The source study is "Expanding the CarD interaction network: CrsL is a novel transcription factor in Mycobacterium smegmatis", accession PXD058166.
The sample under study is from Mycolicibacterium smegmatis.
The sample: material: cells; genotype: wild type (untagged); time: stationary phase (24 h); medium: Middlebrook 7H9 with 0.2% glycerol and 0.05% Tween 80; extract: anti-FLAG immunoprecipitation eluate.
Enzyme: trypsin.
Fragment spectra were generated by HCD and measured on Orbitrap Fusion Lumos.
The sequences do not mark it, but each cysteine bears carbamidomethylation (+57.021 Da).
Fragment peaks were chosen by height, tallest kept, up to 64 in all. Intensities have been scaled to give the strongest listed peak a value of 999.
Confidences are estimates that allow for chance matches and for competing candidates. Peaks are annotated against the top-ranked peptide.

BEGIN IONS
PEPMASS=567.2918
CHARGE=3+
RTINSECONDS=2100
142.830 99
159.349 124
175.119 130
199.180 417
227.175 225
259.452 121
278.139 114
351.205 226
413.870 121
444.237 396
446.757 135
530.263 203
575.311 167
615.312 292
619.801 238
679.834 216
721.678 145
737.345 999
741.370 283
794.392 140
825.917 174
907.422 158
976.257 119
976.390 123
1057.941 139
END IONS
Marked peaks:
y14(2+)	737.35
a2	199.18
y8(2+)	444.24
y12(2+)	615.31
y6(2+)	351.21
b2	227.18
y13(2+)	679.83
y10(2+)	530.26
y1	175.12
Best candidate: LLDEVAGDADAVAERR - highly likely, 90%
PTMs: none
Formula: C70H118N22O27
Precursor error: -0.1 ppm
Explained intensity: 56%
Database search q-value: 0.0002
Protein match: Fatty acid synthase (MSMEI_4637, I7GCU8)
Location: 708-723
Taxon: Mycolicibacterium smegmatis
Neutral mass: 1698.854 Da